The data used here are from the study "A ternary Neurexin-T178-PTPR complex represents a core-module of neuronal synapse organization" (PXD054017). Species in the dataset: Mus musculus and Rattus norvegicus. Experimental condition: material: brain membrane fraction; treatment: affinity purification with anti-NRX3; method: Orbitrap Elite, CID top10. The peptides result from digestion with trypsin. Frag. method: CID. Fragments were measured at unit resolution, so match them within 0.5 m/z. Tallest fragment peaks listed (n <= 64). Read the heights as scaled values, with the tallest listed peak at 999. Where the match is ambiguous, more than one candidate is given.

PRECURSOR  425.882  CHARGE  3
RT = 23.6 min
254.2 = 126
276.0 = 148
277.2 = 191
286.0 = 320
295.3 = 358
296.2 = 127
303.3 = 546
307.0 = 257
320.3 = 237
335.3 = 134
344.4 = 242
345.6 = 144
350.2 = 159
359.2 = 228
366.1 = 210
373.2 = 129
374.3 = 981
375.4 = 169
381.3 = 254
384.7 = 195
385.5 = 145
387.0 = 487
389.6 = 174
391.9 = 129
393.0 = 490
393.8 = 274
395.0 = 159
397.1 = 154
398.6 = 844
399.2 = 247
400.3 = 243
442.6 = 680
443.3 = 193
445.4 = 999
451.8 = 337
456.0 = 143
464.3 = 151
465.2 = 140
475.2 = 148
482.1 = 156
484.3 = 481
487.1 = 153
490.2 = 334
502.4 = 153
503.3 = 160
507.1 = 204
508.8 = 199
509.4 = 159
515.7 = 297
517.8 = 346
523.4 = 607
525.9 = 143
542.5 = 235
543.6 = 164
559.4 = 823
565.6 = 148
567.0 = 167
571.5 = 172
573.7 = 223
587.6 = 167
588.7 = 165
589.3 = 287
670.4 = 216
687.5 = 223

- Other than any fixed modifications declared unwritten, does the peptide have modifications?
  Yes, report oxidation on M5.

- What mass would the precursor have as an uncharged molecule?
  A neutral mass of 1274.624 Da follows from (m/z − 1.00728) × 3.

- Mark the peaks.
  y3 +GVK (303.3), y4 +A (374.3), y5 +A (445.4), y6 +N (559.4), y7 +Q (687.5), y7++ (344.4), y10++ +AEM(ox) (517.8), b5 (589.3), b6++ +Q (359.2), b8++ +NA (451.8), b3-H2O or b5++ (295.3), b11++ or y11-H2O++ (565.6), y4 isotope (375.4)

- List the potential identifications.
  QLAEM(ox)QNAAGVK
P(correct): 99%
Other contenders: none in contention

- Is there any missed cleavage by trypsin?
  Missed cleavages: none.

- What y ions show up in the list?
  y3, y4, y5, y6, y7 and y10.

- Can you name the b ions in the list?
  b5, b6 and b8.